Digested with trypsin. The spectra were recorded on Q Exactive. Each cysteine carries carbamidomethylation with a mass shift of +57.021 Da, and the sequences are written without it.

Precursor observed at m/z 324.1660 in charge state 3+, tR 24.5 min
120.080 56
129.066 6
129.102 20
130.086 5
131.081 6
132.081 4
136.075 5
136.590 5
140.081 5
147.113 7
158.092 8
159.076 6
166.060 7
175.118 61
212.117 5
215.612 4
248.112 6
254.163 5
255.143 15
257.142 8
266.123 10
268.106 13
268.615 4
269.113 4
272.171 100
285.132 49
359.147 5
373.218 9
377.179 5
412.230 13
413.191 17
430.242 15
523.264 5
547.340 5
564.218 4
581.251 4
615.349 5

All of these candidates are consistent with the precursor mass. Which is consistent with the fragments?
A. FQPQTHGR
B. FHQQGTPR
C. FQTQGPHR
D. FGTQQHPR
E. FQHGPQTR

B, i.e. FHQQGTPR. Matched b and y fragment ions: 1 for A, 7 for B, 2 for C, 3 for D and 2 for E.

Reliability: almost certain
Fragment annotation: 120.080 F immonium, 131.081 int GT-CO, 136.590 y(2)²⁺, 158.092 y(1)-NH3, 159.076 int GT, 175.118 y(1), 254.163 y(2)-H2O, 255.143 y(2)-NH3, 257.142 a(2), 266.123 int HQ, 272.171 y(2), 285.132 b(2), 373.218 y(3), 412.230 y(4)-H2O, 413.191 b(3), 430.242 y(4), 581.251 b(5)-NH3